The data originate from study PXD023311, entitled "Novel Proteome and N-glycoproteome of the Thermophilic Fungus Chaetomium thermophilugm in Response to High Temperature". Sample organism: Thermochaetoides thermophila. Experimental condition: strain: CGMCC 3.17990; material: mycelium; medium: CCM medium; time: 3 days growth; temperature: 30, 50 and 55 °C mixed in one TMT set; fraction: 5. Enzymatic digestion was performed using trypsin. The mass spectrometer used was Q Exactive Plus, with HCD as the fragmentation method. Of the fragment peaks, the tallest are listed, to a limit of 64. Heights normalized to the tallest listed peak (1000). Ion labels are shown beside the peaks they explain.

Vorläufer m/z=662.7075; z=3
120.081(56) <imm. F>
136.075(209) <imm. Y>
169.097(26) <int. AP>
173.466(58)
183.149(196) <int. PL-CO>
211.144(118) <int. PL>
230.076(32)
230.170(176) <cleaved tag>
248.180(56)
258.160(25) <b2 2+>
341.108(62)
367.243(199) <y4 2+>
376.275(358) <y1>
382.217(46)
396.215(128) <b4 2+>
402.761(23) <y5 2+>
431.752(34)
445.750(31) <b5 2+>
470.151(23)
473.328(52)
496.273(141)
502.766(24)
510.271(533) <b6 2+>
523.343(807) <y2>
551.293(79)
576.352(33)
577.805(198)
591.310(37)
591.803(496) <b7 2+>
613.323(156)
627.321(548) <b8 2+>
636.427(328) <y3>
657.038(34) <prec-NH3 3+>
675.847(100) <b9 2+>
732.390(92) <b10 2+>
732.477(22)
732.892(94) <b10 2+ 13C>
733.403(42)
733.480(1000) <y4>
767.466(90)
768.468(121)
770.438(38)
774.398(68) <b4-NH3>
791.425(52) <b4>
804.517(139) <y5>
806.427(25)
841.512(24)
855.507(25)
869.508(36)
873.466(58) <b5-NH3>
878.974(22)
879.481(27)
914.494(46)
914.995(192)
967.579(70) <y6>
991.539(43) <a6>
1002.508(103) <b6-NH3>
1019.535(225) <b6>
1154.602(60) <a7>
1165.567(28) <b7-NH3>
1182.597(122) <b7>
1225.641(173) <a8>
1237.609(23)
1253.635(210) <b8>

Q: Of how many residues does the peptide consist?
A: 12 amino acid residues.

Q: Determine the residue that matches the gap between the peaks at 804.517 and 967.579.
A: Observed difference: 163.062. Matching residue: tyrosine (Y). Residue mass: 163.063.

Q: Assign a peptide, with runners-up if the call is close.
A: (+229.16)-ERFEVEYAPLFK(+229.16)
Posterior probability: 0.95
Next best: (+229.16)-REFEVEYAPLFK(+229.16), probability 0.05

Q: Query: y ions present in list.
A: y1, y2, y3, y4, y5 and y6.

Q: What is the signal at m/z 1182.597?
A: It is b7 at m/z 1182.597: the first 7 residues (ERFEVEY), charge 1+.